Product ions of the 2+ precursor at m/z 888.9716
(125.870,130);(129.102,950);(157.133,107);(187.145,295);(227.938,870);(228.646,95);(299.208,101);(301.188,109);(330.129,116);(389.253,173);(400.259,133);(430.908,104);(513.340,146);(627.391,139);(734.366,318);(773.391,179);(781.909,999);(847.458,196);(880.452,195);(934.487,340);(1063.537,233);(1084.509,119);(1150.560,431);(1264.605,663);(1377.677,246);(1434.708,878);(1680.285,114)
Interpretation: TLKGLNSESISEETLR
Certainty: 0.99
Alternative assignments: none
Formula: C74H129N21O29; Theoretical neutral mass: 1775.9265 Da; Cleavages seen: 10 of 15; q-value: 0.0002
Labelled peaks:
187.145  a_2
299.208  internal-LKG
389.253  y_3
400.259  b_4
513.340  b_5
627.391  b_6
734.366  y_6
773.391  y_14-NH3++
781.909  y_14++
847.458  y_7
880.452  precursor-NH3++
934.487  y_8
1063.537  y_9
1150.560  y_10
1264.605  y_11
1377.677  y_12
1434.708  y_13

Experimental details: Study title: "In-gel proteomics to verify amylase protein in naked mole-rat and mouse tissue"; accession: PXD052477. Species listed for the study: Mus musculus and Heterocephalus glaber. Recorded for this sample: extract: in-gel tryptic digest. The sample was digested using trypsin. Peptides were fragmented with HCD and the spectra were recorded on Orbitrap Exploris 480.